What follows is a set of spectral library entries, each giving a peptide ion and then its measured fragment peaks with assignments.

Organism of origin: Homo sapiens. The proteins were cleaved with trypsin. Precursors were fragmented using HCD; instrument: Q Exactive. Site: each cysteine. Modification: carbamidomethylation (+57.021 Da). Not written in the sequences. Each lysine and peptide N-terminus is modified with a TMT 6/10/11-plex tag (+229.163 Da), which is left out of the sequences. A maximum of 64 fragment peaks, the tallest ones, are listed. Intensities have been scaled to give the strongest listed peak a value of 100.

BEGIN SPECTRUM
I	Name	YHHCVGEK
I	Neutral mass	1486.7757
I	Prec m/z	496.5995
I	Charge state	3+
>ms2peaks
133.043[14] = C(cam) immonium
155.093[7]
158.092[1]
173.150[1]
175.119[8]
176.160[6]
188.159[2]
207.088[1]
214.109[1]
230.170[46] = intact tag
231.135[1]
232.111[19] = int(CV-CO)
240.166[1]
247.197[2]
248.180[3]
251.653[3]
260.106[2] = int(CV)
270.102[1] = int(HC-CO)
288.145[2]
293.184[1]
298.097[7] = int(HC)
312.184[3]
320.182[20]
334.179[19] = b_3++
336.948[1]
342.692[10]
365.239[17] = a_1+
368.690[18]
376.276[24] = y_1+
379.926[1]
388.906[1]
390.201[2]
392.228[1]
393.234[48] = b_1+
400.197[18]
404.227[1]
410.259[3]
414.195[16] = b_4++
478.272[2]
479.752[3] = y_6++
486.302[2]
487.307[2] = y_2-H2O+
502.297[31] = a_2+
505.318[5] = y_2+
520.194[1]
527.300[2]
529.288[4]
530.293[100] = b_2+
562.340[66] = y_3+
589.297[6]
639.358[10] = a_3+
661.409[35] = y_4+
667.352[15] = b_3+
804.411[2] = y_5-NH3+
821.439[17] = y_5+
1143.968[2]
1287.107[2]
1482.455[2]
END SPECTRUM
P(correct): 0.99

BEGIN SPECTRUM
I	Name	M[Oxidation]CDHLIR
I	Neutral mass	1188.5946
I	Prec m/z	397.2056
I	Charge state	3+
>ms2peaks
136.076[11]
158.093[20] = y_1-NH3+
175.119[73] = y_1+
184.628[24]
199.181[11]
201.124[9]
203.183[4]
230.170[100] = intact tag
248.181[52]
251.150[7]
253.093[16]
257.171[21]
266.160[13]
269.677[23] = y_4++
271.177[8] = y_2-NH3+
271.191[7]
285.212[4]
287.192[12]
288.203[43] = y_2+
301.208[8]
313.208[16]
323.684[10]
324.187[17]
330.234[15]
331.219[21]
336.864[9]
340.163[16]
341.519[16]
347.522[11]
349.168[41]
363.166[7]
365.226[73]
370.229[4]
375.872[20] = p-CH4SO+++
375.907[7]
376.276[74]
377.206[8] = b_1+
381.168[8]
384.260[4] = y_3-NH3+
401.287[73] = y_3+
426.291[4]
430.287[14]
441.303[4]
457.296[8]
469.297[18]
471.239[4]
473.239[11] = b_2-CH4SO+
473.328[7]
487.308[10]
489.243[4]
491.249[9]
503.212[4]
504.335[5]
513.336[13]
516.281[12]
533.295[4]
538.347[18] = y_4+
540.336[25]
588.265[62] = b_3-CH4SO+
604.329[4]
611.372[12]
652.264[4] = b_3+
653.373[4] = y_5+
725.325[4] = b_4-CH4SO+
END SPECTRUM
P(correct): 0.99

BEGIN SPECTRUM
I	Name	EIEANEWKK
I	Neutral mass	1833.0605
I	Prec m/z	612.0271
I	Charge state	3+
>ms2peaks
136.076[13]
159.092[4] = W immonium
165.015[8]
173.149[3]
175.119[6]
176.160[6]
186.152[3]
188.160[8]
230.170[100] = intact tag
248.180[20]
256.193[14]
273.212[3]
301.207[11]
331.218[13] = a_1+
355.070[8]
357.068[7]
359.212[29] = b_1+
376.276[58] = y_1+
414.290[22]
443.320[3]
460.310[15] = y_3++
463.307[7]
464.311[9]
472.297[8] = b_2+
473.329[26]
475.345[4]
524.830[6] = y_4++
527.374[16]
573.344[6] = a_3+
579.336[3]
579.862[3]
601.341[24] = b_3+
606.022[4] = p-H2O+++
617.370[10] = y_6++
635.337[3]
655.433[9]
656.434[11]
672.376[11] = b_4+
681.893[7] = y_7++
717.364[8]
729.906[6] = b_8++
733.532[6] = y_2+
735.373[9]
738.430[9] = y_8++
750.405[3]
786.420[12] = b_5+
802.957[12]
830.461[7]
830.965[8]
838.474[50]
838.974[57]
915.462[15] = b_6+
920.461[13]
1076.610[3]
1079.614[3]
1318.736[4]
1447.774[4]
1502.786[4]
1517.821[19]
1519.829[12]
1520.798[4]
1521.826[7]
1523.841[6]
1525.827[11]
END SPECTRUM
P(correct): 0.99

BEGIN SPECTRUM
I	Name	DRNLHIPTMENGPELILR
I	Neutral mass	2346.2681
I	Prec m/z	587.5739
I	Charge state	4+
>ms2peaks
120.081[20]
136.076[12]
159.092[22]
171.113[13] = int(PT-CO)
175.119[53] = y_1+
181.097[11] = int(PT-H2O)
183.149[11]
199.108[22] = int(PT)
227.102[16] = int(PE)
230.170[88] = intact tag
248.181[51]
271.176[14] = y_2-NH3+
288.203[23] = y_2+
312.185[9]
331.217[12]
343.254[13]
359.213[31] = b_7+++
367.229[13]
370.736[17] = y_6++
376.276[68]
386.890[11]
401.288[38] = y_3+
419.248[48]
424.734[9] = b_5-NH3++
433.246[100] = b_5++
472.297[20]
475.790[25]
477.323[25]
489.359[11]
489.788[86] = b_6++
514.298[12]
514.371[57] = y_4+
538.314[16] = b_7++
566.825[23]
579.833[52] = b_8-H2O++
585.382[19]
590.407[17]
614.384[12]
625.403[19] = y_5-H2O+
640.358[10]
643.414[38] = y_5+
645.340[27]
658.376[11]
686.427[11]
701.411[14]
703.491[20]
718.878[15] = b_10++
740.467[34] = y_6+
757.444[11]
795.899[15] = b_12-NH3++
797.489[25] = y_7+
816.575[22]
831.418[15]
832.425[26]
865.482[26] = b_5+
911.530[13] = y_8+
945.510[17]
950.572[26] = a_6+
978.570[22] = b_6+
1016.653[25]
1017.547[10]
1017.655[30]
1020.558[11]
1020.662[19]
END SPECTRUM
P(correct): 0.99

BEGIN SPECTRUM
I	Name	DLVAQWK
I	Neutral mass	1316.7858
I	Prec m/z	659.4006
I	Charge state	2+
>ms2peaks
120.081[20]
136.076[28]
159.091[7] = W immonium
169.061[3]
173.149[3]
175.119[10]
176.160[3]
186.153[3]
188.159[8]
230.170[100] = intact tag
235.108[2]
248.181[33]
260.070[2]
273.212[12]
288.203[3]
297.144[3]
315.259[3]
343.254[7]
345.197[49] = b_1+
376.275[56] = y_1+
414.291[3]
430.286[16] = a_2+
433.262[3]
447.314[3]
458.281[49] = b_2+
463.311[2]
473.327[3]
489.359[2]
492.265[8]
499.271[4]
529.355[8] = a_3+
540.301[4]
557.350[35] = b_3+
562.354[24] = y_2+
563.267[2]
564.355[3]
600.391[3] = a_4+
605.349[3]
628.388[27] = b_4+
648.324[2]
673.388[8] = y_3-NH3+
681.396[2]
690.414[10] = y_3+
728.449[7] = a_5+
744.408[28]
756.445[31] = b_5+
761.450[32] = y_4+
817.394[7]
859.461[3]
860.520[10] = y_5+
907.468[4]
914.536[2]
942.523[7] = b_6+
956.518[12]
973.603[11] = y_6+
1031.531[3]
1088.625[7]
1130.917[2]
1158.631[3]
1159.661[11]
1160.667[27]
1162.675[12]
1163.672[19]
1324.116[3]
END SPECTRUM
P(correct): 0.99

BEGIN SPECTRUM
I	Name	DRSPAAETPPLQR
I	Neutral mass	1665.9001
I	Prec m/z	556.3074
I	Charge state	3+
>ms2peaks
136.076[51]
137.218[5]
158.092[10] = y_1-NH3+
160.835[5]
171.076[9]
173.150[6]
173.184[5]
175.119[85] = y_1+
176.159[5]
176.418[5]
176.429[4]
181.097[5]
187.848[5]
193.223[5]
199.108[8]
221.136[5]
230.170[98] = intact tag
248.180[64]
251.152[15] = b_2++
273.212[6]
274.187[7]
274.399[6]
305.687[12] = y_5++
320.684[7]
328.188[8]
334.680[7] = b_4-NH3++
345.124[7]
345.188[9]
364.716[9]
376.275[40]
377.229[7]
378.714[12] = b_5++
453.281[7]
461.770[8]
464.754[28]
469.763[8]
478.753[47] = b_7++
489.262[8]
503.752[7]
507.263[10]
513.312[68] = y_4+
515.278[16]
520.272[14] = b_8-H2O++
524.288[100]
524.334[29]
525.324[59]
529.276[61] = b_8++
541.630[13]
546.344[15]
571.304[17] = b_3-NH3+
591.367[12]
610.365[81] = y_5+
626.326[9] = b_10++
682.868[13] = b_11++
702.389[13]
739.394[30] = b_5-NH3+
755.390[17]
890.445[10]
956.513[9]
1018.209[10]
1172.940[9]
END SPECTRUM
P(correct): 0.99